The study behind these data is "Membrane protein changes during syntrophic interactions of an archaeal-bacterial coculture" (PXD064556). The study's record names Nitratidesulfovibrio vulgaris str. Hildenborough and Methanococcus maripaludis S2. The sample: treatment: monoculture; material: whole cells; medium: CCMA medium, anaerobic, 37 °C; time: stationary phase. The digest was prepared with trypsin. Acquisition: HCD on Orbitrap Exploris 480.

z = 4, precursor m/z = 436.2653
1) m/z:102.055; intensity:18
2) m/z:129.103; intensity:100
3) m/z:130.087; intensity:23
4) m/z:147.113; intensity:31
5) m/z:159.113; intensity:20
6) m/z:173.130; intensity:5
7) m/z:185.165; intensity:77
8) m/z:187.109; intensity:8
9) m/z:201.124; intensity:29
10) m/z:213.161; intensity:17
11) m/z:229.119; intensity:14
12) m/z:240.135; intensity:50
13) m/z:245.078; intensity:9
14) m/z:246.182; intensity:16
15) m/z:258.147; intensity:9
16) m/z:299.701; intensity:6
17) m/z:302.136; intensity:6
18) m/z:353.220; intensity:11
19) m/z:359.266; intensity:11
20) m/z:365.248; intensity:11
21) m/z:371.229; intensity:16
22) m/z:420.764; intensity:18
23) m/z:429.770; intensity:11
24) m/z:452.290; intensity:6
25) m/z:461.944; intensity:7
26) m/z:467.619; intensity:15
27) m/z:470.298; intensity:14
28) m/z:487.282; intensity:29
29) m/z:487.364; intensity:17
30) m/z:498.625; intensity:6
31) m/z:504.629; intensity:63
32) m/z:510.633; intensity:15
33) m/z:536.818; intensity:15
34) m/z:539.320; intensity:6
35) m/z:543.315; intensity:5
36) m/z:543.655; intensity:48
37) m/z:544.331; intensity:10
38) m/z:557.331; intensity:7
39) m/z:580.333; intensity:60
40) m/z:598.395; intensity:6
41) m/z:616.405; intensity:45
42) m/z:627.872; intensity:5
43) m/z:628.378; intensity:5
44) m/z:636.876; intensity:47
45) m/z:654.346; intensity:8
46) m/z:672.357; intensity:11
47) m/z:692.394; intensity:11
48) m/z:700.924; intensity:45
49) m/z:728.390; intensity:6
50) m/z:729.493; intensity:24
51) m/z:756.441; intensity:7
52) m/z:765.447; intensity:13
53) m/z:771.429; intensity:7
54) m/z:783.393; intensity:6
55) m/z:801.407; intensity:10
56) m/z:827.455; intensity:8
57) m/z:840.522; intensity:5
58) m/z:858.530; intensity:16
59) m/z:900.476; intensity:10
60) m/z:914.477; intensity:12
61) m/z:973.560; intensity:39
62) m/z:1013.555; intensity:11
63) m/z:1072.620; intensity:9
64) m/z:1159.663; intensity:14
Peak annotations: 102.055 = immonium E | 129.103 = y1-H2O | 130.087 = y1-NH3 | 147.113 = y1 | 159.113 = int. SV-CO | 173.130 = int. IS-CO | 185.165 = a2 | 187.109 = int. SV | 201.124 = int. IS | 213.161 = b2 | 229.119 = int. VE | 240.135 = int. EK-H2O | 245.078 = int. DE | 246.182 = y2 | 258.147 = int. EK | 299.701 = y5-H2O^2+ | 302.136 = int. SVD | 353.220 = int. EKI-H2O | 359.266 = y3 | 365.248 = y6^2+ | 371.229 = int. EKI | 420.764 = y7-H2O^2+ | 429.770 = y7^2+ | 452.290 = b4-H2O | 467.619 = y12^3+ | 470.298 = b4 | 487.282 = y8^2+ | 487.364 = y4 | 510.633 = y13^3+ | 536.818 = y9^2+ | 543.655 = y14^3+ | 580.333 = y10^2+ | 598.395 = y5-H2O | 616.405 = y5 | 627.872 = y11-H2O^2+ | 628.378 = y11-H2O^2+ 13C | 636.876 = y11^2+ | 692.394 = b12^2+ | 700.924 = y12^2+ | 729.493 = y6 | 756.441 = y13-H2O^2+ | 765.447 = y13^2+ | 840.522 = y7-H2O | 858.530 = y7 | 973.560 = y8 | 1013.555 = b9 | 1072.620 = y9 | 1159.663 = y10
Call: LVEKISVDEIEKIVK, very strong, 99%
Formula: C79H140N18O25; Bonds covered: 14 of 14; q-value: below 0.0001; From protein: Proteasome subunit alpha (psmA, Q6M0L9); Neutral mass: 1741.032 Da; Residues the ladder does not order: none